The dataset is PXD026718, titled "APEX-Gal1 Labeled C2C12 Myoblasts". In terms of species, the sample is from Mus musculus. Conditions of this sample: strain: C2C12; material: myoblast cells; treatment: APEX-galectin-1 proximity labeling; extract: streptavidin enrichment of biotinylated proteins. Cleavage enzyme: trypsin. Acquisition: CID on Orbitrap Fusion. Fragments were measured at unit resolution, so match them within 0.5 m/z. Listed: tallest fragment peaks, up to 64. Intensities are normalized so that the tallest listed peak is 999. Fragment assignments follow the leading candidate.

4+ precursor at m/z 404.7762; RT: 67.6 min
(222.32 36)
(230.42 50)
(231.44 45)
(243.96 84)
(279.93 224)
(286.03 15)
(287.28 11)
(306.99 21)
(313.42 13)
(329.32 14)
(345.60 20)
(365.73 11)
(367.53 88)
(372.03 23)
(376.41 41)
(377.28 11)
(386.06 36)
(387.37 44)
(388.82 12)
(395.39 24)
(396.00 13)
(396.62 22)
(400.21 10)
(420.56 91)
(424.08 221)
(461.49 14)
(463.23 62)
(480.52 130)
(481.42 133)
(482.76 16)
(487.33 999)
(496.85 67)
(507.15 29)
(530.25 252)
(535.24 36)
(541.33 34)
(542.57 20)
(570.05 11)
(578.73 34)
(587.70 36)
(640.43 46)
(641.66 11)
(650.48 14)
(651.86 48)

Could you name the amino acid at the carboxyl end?
It is lysine (K).

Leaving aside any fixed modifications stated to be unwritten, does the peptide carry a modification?
Yes; a TMT 6/10/11-plex tag on the N-terminus, a TMT 6/10/11-plex tag on K7 and a TMT 6/10/11-plex tag on K8.

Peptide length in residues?
The peptide has 8 residues.

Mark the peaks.
376.41 [y1 +K(+229.16)], 367.53 [y2++ +K(+229.16)], 424.08 [y3++ +L], 480.52 [y4++ +I], 279.93 [b3++ +(+229.16)-GRD], 541.33 [b3-NH3], 530.25 [a3 or y5++], 377.28 [y1 iso1]

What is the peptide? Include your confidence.
(+229.16)-GRDVILK(+229.16)K(+229.16)
Posterior probability: 99%

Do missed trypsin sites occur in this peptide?
Cleavage did not occur after R2 and K7; the total is 2.

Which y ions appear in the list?
y1, y2, y3 and y4.